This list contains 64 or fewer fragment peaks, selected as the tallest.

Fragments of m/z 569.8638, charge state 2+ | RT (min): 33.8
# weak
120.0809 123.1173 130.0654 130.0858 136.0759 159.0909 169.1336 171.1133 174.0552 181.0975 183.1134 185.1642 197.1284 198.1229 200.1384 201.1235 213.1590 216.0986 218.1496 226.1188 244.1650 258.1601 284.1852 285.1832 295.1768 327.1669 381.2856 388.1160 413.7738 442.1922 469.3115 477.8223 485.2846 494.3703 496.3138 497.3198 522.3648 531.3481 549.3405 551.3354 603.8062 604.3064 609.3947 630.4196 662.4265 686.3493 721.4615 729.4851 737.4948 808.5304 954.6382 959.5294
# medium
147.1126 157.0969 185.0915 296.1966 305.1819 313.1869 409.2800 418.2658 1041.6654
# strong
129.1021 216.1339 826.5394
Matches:
1. PSKPVVILSAK (99%)
Molecular formula: C53H95N13O14
Monoisotopic mass: 1137.7121 Da
Precursor mass error: +0.8 ppm
Intensity explained: 83%
Backbone bonds with an ion: 10 of 10
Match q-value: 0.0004
Source protein: Peptidyl-prolyl cis-trans isomerase A (ppiA, P0AFL5)
Taxon: Escherichia coli
Termini: one end was not made by the enzyme
Order not shown by the fragments: none
Marked peaks:
129.1021 y1-H2O+
130.0858 y1-NH3+
147.1126 y1+
157.0969 a2+
169.1336 internal-PV-CO
185.0915 b2+
185.1642 internal-VI-CO
197.1284 internal-PV
198.1229 internal-SK-H2O
200.1384 y2-H2O+
201.1235 y2-NH3+
213.1590 internal-VI
216.1339 internal-SK
218.1496 y2+
295.1768 b3-H2O+
296.1966 internal-PVV
305.1819 y3+
313.1869 b3+
409.2800 internal-PVVI
413.7738 y8++
418.2658 y4+
469.3115 y9-NH3++
477.8223 y9++
522.3648 internal-PVVIL
531.3481 y5+
609.3947 internal-PVVILS
630.4196 y6+
721.4615 b7+
729.4851 y7+
808.5304 y8-H2O+
826.5394 y8+
954.6382 y9+
1041.6654 y10+

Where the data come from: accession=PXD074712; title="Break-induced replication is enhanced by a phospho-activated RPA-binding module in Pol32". Species listed for the study: Escherichia coli and Saccharomyces cerevisiae. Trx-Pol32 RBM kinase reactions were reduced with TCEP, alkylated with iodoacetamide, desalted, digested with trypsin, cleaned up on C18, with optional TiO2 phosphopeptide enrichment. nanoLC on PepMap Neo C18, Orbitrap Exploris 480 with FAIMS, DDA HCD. The digest was prepared with trypsin. Instrument: Orbitrap Exploris 480, HCD.